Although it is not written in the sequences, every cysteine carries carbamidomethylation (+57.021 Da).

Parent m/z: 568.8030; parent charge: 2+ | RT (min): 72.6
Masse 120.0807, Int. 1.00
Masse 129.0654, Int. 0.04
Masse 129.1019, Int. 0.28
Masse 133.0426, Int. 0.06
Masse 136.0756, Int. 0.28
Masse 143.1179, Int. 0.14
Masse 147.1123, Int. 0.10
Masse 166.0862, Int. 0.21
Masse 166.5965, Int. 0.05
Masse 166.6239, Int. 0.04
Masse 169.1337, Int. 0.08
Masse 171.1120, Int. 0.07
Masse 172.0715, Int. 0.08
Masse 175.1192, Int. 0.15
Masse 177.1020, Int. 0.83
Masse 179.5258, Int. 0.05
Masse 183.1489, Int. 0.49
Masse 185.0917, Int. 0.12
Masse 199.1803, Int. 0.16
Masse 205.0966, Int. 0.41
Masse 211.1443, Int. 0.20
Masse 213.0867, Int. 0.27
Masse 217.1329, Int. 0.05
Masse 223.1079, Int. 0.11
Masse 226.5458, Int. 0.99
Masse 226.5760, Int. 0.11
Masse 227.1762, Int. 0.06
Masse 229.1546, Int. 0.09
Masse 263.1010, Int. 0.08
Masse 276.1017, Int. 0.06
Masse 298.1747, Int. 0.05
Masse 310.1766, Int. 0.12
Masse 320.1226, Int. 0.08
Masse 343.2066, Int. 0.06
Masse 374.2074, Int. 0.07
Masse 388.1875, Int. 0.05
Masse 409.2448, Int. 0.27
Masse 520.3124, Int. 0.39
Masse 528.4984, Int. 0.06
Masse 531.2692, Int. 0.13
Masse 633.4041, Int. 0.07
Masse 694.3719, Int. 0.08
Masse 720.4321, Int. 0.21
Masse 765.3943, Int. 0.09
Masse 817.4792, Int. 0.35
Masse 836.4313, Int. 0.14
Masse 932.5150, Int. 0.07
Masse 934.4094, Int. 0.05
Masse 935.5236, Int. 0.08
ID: GFDPSLPLYK (99%)
Elemental formula: C55H81N11O15 | Calculated monoisotopic mass: 1135.5914 Da | Share of listed intensity explained: 63% | Protein's organism: Fervidobacterium changbaicum | Order not fixed by the main ion series: G1-F2, P7-L8
Annotated peaks: y1 147.1123; y2 310.1766; y4 520.3124; y5 633.4041; y6 720.4321; y7 817.4792; y7^2 409.2448; y8 932.5150; b2 205.0966; b3 320.1226; y1-H2O 129.1019; a2 177.1020; int. LP-CO 183.1489; int. PS 185.0917; int. LP 211.1443; int. DP 213.0867; int. FD 263.1010; int. PSL 298.1747; int. PLY 374.2074; imm. F 120.0807; imm. Y 136.0756

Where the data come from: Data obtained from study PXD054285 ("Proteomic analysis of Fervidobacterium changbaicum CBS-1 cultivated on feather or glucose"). Source species: Fervidobacterium changbaicum. Experimental condition: strain: CBS-1; genome: CP026721. Cleavage enzyme: trypsin. Acquired on Orbitrap Exploris 480.